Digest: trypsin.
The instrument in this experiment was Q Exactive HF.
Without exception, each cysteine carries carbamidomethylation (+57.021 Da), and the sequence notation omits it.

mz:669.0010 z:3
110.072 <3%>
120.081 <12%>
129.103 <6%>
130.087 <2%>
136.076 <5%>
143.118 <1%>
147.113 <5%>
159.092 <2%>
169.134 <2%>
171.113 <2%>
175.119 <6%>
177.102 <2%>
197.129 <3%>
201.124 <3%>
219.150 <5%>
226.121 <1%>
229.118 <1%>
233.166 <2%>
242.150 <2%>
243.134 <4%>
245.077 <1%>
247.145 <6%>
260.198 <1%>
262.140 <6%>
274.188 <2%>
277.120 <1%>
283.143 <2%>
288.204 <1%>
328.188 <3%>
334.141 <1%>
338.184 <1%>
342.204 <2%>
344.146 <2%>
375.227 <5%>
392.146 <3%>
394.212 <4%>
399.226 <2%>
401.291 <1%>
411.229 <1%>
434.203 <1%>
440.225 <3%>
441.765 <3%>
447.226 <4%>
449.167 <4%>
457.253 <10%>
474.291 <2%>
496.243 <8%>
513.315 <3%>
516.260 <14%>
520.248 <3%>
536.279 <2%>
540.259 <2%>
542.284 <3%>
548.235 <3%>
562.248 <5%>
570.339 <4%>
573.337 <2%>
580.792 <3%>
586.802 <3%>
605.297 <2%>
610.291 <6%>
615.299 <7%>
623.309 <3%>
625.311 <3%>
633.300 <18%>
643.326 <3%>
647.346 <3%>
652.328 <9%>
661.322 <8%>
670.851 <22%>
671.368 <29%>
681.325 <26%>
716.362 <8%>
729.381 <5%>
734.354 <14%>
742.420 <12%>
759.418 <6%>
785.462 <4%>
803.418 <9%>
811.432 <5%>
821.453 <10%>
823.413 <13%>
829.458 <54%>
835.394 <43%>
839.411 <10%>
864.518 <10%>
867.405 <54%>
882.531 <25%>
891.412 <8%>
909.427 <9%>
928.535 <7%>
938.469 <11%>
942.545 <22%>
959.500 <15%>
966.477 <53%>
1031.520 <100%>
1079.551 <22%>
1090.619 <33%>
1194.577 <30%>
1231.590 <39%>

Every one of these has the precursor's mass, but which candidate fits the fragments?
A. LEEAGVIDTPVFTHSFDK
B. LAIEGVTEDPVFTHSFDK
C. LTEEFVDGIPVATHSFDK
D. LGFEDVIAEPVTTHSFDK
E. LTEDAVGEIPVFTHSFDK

Which one? D, LGFEDVIAEPVTTHSFDK.

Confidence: very strong
Annotated peaks:
m/z 110.072: immonium H
m/z 120.081: immonium F
m/z 129.103: y(1)-18
m/z 130.087: y(1)-17
m/z 143.118: a(2)
m/z 147.113: y(1)
m/z 171.113: b(2)
m/z 262.140: y(2)
m/z 328.188: internal-DVI
m/z 334.141: internal-GFE
m/z 344.146: internal-EDV
m/z 392.146: internal-FED
m/z 399.226: internal-DVIA
m/z 447.226: b(4)
m/z 449.167: internal-GFED
m/z 496.243: y(4)
m/z 516.260: y(9)^2
m/z 562.248: b(5)
m/z 580.792: y(10)^2
m/z 615.299: y(5)-18
m/z 633.300: y(5)
m/z 661.322: b(6)
m/z 734.354: y(6)
m/z 835.394: y(7)
m/z 909.427: y(16)-17^2
m/z 1031.520: y(9)
m/z 1231.590: y(11)